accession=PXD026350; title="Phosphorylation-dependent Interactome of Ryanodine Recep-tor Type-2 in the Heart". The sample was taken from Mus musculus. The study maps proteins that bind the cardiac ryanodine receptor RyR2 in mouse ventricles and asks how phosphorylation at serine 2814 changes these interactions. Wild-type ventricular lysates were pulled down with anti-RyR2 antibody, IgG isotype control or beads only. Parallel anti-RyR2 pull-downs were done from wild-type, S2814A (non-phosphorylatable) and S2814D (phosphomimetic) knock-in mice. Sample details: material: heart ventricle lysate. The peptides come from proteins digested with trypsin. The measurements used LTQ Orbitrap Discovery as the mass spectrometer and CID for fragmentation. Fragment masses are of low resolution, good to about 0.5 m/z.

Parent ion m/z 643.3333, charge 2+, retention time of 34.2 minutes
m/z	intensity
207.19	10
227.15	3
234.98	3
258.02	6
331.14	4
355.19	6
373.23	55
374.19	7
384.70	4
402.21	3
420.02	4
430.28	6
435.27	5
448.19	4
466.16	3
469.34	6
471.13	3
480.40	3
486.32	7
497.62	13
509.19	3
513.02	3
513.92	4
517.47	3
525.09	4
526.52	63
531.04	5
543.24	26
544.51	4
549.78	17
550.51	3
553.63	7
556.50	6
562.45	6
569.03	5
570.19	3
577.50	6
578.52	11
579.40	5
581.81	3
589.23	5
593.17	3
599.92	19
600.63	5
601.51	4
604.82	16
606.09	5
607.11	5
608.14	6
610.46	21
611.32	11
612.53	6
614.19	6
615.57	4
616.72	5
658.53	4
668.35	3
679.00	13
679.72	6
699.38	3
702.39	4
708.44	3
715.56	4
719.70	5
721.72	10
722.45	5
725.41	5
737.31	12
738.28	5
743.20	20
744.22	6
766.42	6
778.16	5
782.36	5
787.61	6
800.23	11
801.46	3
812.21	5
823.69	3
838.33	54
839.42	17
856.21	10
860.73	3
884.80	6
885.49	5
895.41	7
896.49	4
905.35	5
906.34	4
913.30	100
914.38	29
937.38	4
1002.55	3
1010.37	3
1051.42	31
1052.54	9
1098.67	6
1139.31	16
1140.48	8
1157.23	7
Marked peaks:
b2: 234.98
y2-H2O: 258.02
y3: 373.23
y3 isotope: 374.19
b5: 448.19
y4: 486.32
y9^2: 497.62
y10^2: 526.52
y5: 543.24
y11^2: 599.92
y6: 737.31
y6 isotope: 738.28
b7: 743.20
b7 isotope: 744.22
b8: 800.23
y7: 838.33
y7 isotope: 839.42
b9-H2O: 895.41
b9-H2O isotope: 896.49
b9: 913.30
b9 isotope: 914.38
y8: 937.38
b10: 1010.37
y10: 1051.42
y10 isotope: 1052.54
b11: 1139.31
b11 isotope: 1140.48
Top hit: SFGGVTH[Carbamidomethyl]GLPEK
Certainty: 75%
Alternatives: something else (prob. 25%)